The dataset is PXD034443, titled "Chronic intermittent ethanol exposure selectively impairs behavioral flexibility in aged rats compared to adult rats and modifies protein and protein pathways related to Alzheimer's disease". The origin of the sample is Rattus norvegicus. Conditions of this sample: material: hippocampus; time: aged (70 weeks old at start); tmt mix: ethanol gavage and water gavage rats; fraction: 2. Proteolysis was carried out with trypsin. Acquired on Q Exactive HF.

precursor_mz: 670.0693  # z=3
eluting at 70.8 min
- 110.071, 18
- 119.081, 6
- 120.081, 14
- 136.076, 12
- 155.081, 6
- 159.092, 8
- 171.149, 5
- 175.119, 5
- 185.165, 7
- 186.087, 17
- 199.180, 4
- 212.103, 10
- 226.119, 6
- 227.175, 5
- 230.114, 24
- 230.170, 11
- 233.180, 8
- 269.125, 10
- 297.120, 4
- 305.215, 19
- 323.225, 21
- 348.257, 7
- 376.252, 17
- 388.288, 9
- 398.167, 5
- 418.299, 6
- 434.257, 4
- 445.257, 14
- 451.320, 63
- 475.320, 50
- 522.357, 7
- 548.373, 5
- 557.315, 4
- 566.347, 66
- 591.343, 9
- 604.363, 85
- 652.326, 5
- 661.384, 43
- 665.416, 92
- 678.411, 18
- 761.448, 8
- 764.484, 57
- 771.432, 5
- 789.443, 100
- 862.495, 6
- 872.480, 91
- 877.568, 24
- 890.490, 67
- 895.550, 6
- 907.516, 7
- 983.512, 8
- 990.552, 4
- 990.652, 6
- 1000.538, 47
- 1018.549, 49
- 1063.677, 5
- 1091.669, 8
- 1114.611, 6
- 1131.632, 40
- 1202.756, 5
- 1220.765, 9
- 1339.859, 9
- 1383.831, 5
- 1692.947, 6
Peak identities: 451.320 (y1), 566.347 (y2), 665.416 (y3), 764.484 (y4), 877.568 (y5), 990.652 (y6), 376.252 (b1), 475.320 (b2), 604.363 (b3), 661.384 (b4), 789.443 (b5), 890.490 (b6), 1018.549 (b7), 1131.632 (b8), 771.432 (b5-18), 872.480 (b6-18), 1000.538 (b7-18), 1114.611 (b8-17), 348.257 (a1), 761.448 (a5), 862.495 (a6), 990.552 (a7), 186.087 (int(GQ)), 199.180 (int(LL-28)), 212.103 (int(QT-18)), 227.175 (int(LL)), 230.114 (int(QT)), 305.215 (cleaved tag)
Top candidate: [TMTpro]-AVEGQTQLLVVDK[TMTpro] (confidence 99%)
Formula: C77[13C]14H156N18[15N]4O27 | Calculated mass: 2007.1861 Da | Precursor mass error: -0.0 ppm | Explained intensity: 77% | Protein match: Na(+)/H(+) exchange regulatory cofactor NHE-RF2 (Nherf2, Q920G2) | Location: 78-90 | Organism: Rattus norvegicus